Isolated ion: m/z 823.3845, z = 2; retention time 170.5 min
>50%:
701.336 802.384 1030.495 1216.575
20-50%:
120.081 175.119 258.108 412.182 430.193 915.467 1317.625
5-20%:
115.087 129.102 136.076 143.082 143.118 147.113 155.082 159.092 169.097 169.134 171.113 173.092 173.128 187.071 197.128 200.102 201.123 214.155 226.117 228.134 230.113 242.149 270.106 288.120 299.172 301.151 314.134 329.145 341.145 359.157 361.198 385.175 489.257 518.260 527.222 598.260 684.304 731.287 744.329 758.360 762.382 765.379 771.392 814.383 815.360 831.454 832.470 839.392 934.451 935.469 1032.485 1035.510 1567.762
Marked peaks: y1 (175.119); y2 (361.198); y3 (489.257); y5 (701.336); y6 (802.384); y7 (915.467); y8 (1030.495); y9 (1216.575); y10 (1317.625); b2 (143.082); b3 (258.108); b4 (329.145); b5 (430.193); y5-NH3 (684.304); b5-H2O (412.182); b6-H2O (598.260); a2 (115.087); a3 (230.113); a4 (301.151); precursor-H2O²⁺ (814.383); int AT-H2O (155.082); int AT (173.092); int AD (187.071); int DAT-H2O (270.106); int DAT (288.120); int TPD (314.134); int PDQ (341.145); int ADAT (359.157); int PDQW (527.222); imm(W) (159.092)
Proposed sequence: AADATWDLTPDQWR (confidence 99%)
Formula: C73H104N20O24; Monoisotopic mass: 1644.7532 Da; Precursor error: +0.7 ppm; Share of listed intensity explained: 68%; Backbone bonds with an ion: 11 of 13; Residues the ladder does not order: P10-D11

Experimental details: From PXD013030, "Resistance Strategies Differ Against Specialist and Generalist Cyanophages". Sample details: organism: Synechococcus; treatment: cyanophage infection. The protease used was trypsin. MS/MS on Q Exactive, fragmentation by HCD.